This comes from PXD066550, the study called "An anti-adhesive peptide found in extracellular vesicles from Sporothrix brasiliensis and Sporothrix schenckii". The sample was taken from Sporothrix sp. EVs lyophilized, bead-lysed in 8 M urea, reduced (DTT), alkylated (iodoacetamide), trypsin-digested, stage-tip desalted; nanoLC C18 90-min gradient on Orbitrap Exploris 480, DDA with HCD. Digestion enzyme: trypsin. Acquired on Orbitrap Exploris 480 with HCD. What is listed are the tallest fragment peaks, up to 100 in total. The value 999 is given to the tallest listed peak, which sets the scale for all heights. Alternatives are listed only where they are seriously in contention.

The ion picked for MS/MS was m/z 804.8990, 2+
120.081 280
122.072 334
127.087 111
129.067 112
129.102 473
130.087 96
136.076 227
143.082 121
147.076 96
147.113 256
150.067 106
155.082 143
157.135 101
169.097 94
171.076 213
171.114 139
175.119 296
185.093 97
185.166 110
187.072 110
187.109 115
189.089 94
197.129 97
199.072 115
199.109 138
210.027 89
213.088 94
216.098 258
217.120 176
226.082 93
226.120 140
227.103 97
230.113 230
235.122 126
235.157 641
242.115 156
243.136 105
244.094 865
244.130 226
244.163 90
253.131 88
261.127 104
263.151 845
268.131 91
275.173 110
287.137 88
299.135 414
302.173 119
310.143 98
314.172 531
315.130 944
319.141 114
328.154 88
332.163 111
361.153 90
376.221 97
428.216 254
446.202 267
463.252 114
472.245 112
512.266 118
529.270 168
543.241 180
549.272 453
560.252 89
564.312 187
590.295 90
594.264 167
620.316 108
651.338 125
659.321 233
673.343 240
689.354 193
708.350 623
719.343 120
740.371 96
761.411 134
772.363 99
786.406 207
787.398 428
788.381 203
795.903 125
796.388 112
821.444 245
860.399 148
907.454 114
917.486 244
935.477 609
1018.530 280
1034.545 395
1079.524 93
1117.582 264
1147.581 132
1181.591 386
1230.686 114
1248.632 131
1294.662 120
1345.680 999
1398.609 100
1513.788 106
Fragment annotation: y1 +K (147.113) | y3 +GA (275.173) | y4 +T (376.221) | y5 +S (463.252) | y7 +ST (651.338) | y8 +G (708.350) | y9 +I (821.444) | y10 +N (935.477) | y11 +V (1034.545) | y12 +M(+15.99) (1181.591) | y13 +I (1294.662) | b2 +NE (244.094) | b3 +A (315.130) | b4 +I (428.216) | y1-H2O (129.102) | y1-NH3 (130.087) | y10-H2O (917.486) | y12-CH4SO (1117.582) | b2-H2O (226.082) | a2 (216.098) | a3 (287.137) | prec-H2O^2+ (795.903) | prec-NH3^2+ (796.388) | int. TGA (230.113) | int. EAI (314.172) | int. AIM(+15.99) (332.163) | int. M(+15.99)VN (361.153)
Putative peptide: NEAIM(+15.99)VNIGSTSTGAK
Assignment confidence: 99%
Mods: oxidation on M5 | Matched intensity: 37%